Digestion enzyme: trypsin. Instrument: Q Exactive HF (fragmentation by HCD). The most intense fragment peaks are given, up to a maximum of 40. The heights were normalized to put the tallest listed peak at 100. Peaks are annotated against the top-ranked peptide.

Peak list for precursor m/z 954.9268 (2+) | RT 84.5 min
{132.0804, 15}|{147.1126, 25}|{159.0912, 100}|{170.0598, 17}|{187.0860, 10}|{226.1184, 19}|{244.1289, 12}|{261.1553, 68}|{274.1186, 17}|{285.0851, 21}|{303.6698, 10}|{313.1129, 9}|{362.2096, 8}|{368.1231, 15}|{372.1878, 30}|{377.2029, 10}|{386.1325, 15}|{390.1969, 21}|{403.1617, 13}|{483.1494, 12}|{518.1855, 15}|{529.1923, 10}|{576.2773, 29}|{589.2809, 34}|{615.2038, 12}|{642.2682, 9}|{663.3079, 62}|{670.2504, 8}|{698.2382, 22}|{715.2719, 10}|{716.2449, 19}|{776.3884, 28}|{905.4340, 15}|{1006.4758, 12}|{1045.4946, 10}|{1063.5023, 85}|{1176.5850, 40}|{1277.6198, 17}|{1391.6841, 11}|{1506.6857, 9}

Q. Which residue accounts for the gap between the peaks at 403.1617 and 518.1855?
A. For a gap of 115.0238, the match is aspartate (D), with residue mass 115.0269.

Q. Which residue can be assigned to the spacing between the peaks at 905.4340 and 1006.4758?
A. The spacing comes out at 101.0418. That corresponds to threonine (T), residue mass 101.0477.

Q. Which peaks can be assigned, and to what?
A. 147.1126 is y1 | 159.0912 is imm. W | 244.1289 is y2-NH3 | 261.1553 is y2 | 274.1186 is a2 | 285.0851 is b2-NH3 | 372.1878 is y3-H2O | 386.1325 is b3-NH3 | 390.1969 is y3 | 403.1617 is b3 | 518.1855 is b4 | 576.2773 is y4 | 615.2038 is b5-NH3 | 663.3079 is y5 | 715.2719 is b6-H2O | 716.2449 is b6-NH3 | 776.3884 is y6 | 905.4340 is y7 | 1006.4758 is y8 | 1045.4946 is y9-H2O | 1063.5023 is y9 | 1176.5850 is y10 | 1277.6198 is y11 | 1391.6841 is y12 | 1506.6857 is y13

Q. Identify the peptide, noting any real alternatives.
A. WN[Deamidated]TDNTLGTEISWENK
Match confidence: 99%

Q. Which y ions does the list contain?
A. y1, y2, y3, y4, y5, y6, y7, y8, y9, y10, y11, y12 and y13.

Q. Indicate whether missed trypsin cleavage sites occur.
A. No missed cleavages.

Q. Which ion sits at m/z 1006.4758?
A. Ion y8 is the peak at m/z 1006.4758: the last 8 residues (TEISWENK), charge 1+.

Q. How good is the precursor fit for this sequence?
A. Against the calculated m/z of 954.9341, the error is -7.7 ppm.